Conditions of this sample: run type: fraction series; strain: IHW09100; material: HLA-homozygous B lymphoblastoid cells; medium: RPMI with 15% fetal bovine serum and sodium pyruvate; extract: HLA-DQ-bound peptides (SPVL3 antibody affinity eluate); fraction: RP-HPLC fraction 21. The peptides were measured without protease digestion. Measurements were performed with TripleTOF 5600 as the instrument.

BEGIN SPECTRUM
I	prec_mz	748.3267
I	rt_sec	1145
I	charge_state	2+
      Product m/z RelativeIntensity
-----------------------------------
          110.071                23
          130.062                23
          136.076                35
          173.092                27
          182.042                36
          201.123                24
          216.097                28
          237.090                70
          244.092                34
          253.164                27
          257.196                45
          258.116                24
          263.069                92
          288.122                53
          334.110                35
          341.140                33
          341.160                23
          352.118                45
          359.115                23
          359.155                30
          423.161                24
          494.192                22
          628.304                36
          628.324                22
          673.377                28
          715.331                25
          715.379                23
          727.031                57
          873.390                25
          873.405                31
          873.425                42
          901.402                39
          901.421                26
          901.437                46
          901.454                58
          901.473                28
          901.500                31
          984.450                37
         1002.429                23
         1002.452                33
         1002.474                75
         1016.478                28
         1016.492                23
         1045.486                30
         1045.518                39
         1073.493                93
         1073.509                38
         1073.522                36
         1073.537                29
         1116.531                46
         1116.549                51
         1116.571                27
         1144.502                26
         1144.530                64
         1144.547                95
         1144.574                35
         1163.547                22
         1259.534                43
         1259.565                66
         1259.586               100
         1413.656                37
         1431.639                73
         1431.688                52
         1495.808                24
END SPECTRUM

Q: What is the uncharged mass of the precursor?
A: Subtract 1.00728 from the m/z and multiply the result by 2: 1494.639 Da.

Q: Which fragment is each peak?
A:
173.092  y2-CH4SO
216.097  a2
237.090  y2
244.092  b2
288.122  y3-CH4SO
334.110  y3-H2O
352.118  y3
359.115  b3
359.155  y4-CH4SO
423.161  y4
494.192  y5
628.304  b5
715.331  b6
873.425  a7
901.421  b7
984.450  b8-H2O
1002.474  b8
1045.518  a9
1073.509  b9
1073.537  y10-CH4SO
1116.549  a10
1144.530  b10
1259.565  b11

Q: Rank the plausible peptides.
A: NEDLRSWTAADM[Oxidation]A
Reliability: 0.99
Not ruled out: nothing close

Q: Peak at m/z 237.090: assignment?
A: mz=237.090; ion=y2; description=the last 2 residues (MA), charge 1+

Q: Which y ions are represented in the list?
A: y2, y3, y4 and y5.

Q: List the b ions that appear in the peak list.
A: b2, b3, b5, b6, b7, b8, b9, b10 and b11.

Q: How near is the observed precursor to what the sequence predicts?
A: Computed m/z 748.3277, giving -1.4 ppm error.